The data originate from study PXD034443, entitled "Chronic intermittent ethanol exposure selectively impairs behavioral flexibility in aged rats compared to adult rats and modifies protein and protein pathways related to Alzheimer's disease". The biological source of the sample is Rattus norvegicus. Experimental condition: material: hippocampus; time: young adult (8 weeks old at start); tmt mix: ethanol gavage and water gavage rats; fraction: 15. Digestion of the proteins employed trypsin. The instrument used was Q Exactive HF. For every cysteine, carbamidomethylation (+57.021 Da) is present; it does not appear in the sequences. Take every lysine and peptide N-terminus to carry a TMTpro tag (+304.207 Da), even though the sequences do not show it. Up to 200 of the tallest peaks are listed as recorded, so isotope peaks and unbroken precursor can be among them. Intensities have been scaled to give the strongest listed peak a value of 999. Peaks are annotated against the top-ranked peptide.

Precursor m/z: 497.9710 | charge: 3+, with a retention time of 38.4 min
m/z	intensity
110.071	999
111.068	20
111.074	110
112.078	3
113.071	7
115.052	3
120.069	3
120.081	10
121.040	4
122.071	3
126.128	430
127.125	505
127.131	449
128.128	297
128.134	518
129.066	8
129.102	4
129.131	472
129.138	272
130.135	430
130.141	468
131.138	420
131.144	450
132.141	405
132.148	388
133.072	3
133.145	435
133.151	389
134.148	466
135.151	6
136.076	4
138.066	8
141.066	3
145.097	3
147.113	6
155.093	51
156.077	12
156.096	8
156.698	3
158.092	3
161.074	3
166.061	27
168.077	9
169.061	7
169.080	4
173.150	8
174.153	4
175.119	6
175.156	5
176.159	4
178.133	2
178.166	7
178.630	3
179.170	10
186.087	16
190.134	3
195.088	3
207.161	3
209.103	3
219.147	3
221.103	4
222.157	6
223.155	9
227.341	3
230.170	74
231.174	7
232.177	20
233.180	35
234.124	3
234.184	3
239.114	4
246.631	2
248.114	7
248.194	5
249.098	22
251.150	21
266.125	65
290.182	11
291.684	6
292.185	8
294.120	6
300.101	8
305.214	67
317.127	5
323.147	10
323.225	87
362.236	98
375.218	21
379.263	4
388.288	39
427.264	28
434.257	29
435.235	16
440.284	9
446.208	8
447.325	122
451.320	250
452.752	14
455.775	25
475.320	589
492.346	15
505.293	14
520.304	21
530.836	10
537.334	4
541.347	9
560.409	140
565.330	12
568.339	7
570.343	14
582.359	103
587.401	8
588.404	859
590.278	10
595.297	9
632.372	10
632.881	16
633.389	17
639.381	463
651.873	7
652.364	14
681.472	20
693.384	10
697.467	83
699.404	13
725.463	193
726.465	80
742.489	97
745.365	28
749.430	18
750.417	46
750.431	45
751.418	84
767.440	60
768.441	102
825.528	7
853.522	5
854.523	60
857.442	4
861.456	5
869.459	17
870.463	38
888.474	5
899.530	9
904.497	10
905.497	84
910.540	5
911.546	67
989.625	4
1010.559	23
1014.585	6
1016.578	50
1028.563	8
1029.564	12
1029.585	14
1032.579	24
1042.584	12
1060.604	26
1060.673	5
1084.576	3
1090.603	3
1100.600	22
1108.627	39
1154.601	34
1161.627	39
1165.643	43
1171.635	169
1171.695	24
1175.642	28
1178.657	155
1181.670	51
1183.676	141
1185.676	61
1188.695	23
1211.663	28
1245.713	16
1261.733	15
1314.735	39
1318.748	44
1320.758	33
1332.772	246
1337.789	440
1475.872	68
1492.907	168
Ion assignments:
  451.320 y1 +K
  582.359 y2 +M
  291.684 y2^2
  639.381 y3 +G
  767.440 y4 +Q
  904.497 y5 +H
  452.752 y5^2
  362.236 b1 +G
  475.320 b2 +L
  588.404 b3 +I
  725.463 b4 +H
  853.522 b5 +Q
  427.264 b5^2
  910.540 b6 +G
  455.775 b6^2
  565.330 y2-17
  749.430 y4-18
  750.417 y4-17
  447.325 a2
  560.409 a3
  697.467 a4
  825.528 a5
  158.092 int. QG-28
  186.087 int. QG
  223.155 int. IH-28
  251.150 int. IH
  266.125 int. HQ
  317.127 int. QGM
  323.147 int. HQG
  110.071 imm H
  305.214 cleaved tag
  126.128 tag reporter
  127.125 tag reporter
  127.131 tag reporter
  128.128 tag reporter
  128.134 tag reporter
  129.131 tag reporter
  129.138 tag reporter
  130.135 tag reporter
  130.141 tag reporter
  131.138 tag reporter
  131.144 tag reporter
  132.141 tag reporter
  132.148 tag reporter
  133.145 tag reporter
  133.151 tag reporter
  134.148 tag reporter
  135.151 tag reporter
  111.074 imm H 13C
  112.078 imm H 13C2
  726.465 b4 13C
Best match: GLIHQGMK
Confidence in the match: 99%
Runners-up: none
Elemental formula: C54[13C]14H116N14[15N]4O16S; Theoretical neutral mass: 1490.8888 Da; Intensity explained: 75%; Bonds covered: 7 of 7; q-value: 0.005; Measured neutral mass: 1490.891 Da